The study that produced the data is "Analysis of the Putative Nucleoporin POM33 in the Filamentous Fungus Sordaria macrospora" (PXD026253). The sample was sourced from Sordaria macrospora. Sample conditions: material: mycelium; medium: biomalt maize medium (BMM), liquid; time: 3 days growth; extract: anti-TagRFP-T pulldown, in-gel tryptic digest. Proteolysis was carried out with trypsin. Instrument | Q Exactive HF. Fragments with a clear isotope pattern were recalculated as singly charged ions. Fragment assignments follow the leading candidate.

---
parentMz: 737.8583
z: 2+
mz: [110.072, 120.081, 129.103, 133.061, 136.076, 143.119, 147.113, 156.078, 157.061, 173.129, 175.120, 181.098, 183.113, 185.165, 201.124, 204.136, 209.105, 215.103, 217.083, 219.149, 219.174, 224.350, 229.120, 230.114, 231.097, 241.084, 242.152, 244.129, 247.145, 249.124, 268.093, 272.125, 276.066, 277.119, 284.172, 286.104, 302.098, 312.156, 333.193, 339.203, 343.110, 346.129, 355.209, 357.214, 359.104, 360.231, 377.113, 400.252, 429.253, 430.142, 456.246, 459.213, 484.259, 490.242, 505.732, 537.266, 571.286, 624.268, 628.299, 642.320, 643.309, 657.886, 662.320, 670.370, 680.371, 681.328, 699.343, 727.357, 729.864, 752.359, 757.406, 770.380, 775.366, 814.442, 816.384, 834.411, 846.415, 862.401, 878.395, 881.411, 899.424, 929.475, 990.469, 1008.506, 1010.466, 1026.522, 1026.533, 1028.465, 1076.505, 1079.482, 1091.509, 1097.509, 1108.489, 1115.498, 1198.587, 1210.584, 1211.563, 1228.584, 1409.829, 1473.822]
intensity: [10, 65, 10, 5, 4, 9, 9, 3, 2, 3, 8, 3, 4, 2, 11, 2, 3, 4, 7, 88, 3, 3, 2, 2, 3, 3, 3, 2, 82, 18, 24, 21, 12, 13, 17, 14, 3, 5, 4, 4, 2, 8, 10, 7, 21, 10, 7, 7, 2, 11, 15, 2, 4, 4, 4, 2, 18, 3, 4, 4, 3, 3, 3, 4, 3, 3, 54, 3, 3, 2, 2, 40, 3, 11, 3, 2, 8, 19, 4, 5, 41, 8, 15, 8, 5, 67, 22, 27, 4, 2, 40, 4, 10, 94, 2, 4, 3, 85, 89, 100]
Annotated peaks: {"y1+": 147.11, "y2+": 284.17, "y3+": 355.21, "y5+": 571.29, "y6+": 642.32, "y7+": 699.34, "y8+": 770.38, "y9+": 899.42, "y10+": 1028.47, "y11+": 1115.50, "y12+": 1228.58, "b2+": 247.15, "b3+": 360.23, "y1-H2O+": 129.10, "y7-H2O+": 681.33, "y9-H2O+": 881.41, "y10-H2O++": 505.73, "y12-NH3+": 1211.56, "b4-H2O+": 429.25, "a2+": 219.15, "int(LS-CO)": 173.13, "int(LS-H2O)": 183.11, "int(LS)": 201.12, "int(AH)": 209.11, "int(SE)": 217.08, "int(LSEE)": 459.21, "Imm-H": 110.07, "Imm-F": 120.08}
Candidate: FVLSEEAGASEAHK
Conf.: very likely
Mods: none | Mass error: -5.4 ppm | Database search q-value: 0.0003 | Measured neutral mass: 1473.702 Da | Order not shown by the fragments: F1-V2, S10-E11